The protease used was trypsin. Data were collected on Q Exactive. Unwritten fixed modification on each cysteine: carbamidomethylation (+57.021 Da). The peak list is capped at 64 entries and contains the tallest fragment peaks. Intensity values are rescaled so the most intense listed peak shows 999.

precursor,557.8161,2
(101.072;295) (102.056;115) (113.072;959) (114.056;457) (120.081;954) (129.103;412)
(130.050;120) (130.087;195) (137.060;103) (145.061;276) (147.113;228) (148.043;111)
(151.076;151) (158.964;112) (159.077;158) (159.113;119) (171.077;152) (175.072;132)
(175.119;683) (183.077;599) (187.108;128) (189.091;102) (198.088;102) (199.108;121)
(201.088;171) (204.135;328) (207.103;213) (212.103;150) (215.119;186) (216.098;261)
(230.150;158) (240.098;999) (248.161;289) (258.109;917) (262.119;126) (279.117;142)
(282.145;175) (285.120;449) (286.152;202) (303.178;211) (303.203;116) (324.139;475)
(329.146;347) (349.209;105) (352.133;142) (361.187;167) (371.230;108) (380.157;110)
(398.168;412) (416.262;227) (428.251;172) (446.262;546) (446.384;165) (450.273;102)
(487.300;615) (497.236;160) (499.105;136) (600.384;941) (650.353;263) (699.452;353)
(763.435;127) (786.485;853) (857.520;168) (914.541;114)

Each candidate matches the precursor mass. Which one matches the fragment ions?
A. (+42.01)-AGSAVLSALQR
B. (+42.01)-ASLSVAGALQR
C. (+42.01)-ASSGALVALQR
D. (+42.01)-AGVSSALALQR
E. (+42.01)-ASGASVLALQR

Option E.

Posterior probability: 99%
Assignments:
y1	175.119
y2	303.178
y3	416.262
y4	487.300
y5	600.384
y6	699.452
y7	786.485
y8	857.520
y9	914.541
b1	114.056
b2	201.088
b3	258.109
b4	329.146
y2-NH3	286.152
b2-H2O	183.077
b3-H2O	240.098
b5-H2O	398.168
b6-H2O	497.236
SG internal	145.061
AS internal	159.077
SV-CO internal	159.113
SV internal	187.108
SGA-H2O internal	198.088
SGA internal	216.098
ASVL internal	371.230
imm(Q)	101.072